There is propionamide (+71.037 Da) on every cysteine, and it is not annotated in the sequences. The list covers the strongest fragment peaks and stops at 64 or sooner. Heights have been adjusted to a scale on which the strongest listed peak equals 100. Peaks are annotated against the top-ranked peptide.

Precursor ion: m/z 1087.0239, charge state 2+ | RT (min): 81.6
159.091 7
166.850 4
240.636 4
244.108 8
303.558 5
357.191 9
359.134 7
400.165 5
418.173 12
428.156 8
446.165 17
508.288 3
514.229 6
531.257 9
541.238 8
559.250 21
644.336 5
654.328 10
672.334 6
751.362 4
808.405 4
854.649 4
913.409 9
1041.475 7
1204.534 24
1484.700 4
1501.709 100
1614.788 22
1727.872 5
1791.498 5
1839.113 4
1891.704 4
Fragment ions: {"y8": 913.409, "y9": 1041.475, "y10": 1204.534, "y13": 1501.709, "y13^2+": 751.362, "y14": 1614.788, "y15": 1727.872, "b4": 446.165, "b5": 559.250, "b6": 672.334, "b4-H2O": 428.156, "b5-H2O": 541.238, "b6-H2O": 654.328, "a4": 418.173, "a5": 531.257, "a6": 644.336, "GW internal": 244.108, "GWI internal": 357.191, "N[+0.9840]GW internal": 359.134, "immonium W": 159.091}
Match: SN[+0.9840]GWILPTVYQGMYNATTR (probable)
Modified residues: deamidation on N2 | Precursor error: +1.0 ppm | Observed mass: 2172.033 Da | Residues whose order the peaks leave open: S1-W4, P7-V9, G12-R19

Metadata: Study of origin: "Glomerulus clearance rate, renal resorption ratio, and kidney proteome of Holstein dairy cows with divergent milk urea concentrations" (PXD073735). Source species: Bos taurus. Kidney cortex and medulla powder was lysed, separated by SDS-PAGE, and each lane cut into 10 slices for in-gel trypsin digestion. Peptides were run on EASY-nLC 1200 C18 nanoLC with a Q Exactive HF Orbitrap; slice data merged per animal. Conditions of this sample: strain: German Holstein; material: kidney cortex and medulla; medium: total mixed ration, 15% crude protein. Enzyme: trypsin. Mass spectrometer used: Q Exactive HF.